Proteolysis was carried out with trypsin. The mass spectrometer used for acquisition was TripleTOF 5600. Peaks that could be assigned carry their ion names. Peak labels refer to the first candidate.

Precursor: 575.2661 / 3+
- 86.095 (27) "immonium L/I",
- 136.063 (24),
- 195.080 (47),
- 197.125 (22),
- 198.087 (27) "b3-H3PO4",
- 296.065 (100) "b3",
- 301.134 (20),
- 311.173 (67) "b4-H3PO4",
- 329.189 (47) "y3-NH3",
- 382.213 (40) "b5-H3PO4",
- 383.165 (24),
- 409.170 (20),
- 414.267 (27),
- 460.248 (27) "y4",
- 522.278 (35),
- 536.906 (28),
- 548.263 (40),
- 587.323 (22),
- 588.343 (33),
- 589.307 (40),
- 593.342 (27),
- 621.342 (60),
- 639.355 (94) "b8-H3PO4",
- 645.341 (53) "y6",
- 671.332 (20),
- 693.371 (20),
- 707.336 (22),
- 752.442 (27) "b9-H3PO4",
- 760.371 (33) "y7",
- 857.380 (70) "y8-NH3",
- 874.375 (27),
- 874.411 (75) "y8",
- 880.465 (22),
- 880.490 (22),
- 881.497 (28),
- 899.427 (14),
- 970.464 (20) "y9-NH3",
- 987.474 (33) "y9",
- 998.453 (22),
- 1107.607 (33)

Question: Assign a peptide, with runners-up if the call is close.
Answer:
* S(ph)GALAGTVLNDANNQAK (0.90)

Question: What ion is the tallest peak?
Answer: m/z 296.065 is assigned as b3, that is, the first 3 residues (SGA), charge 1+.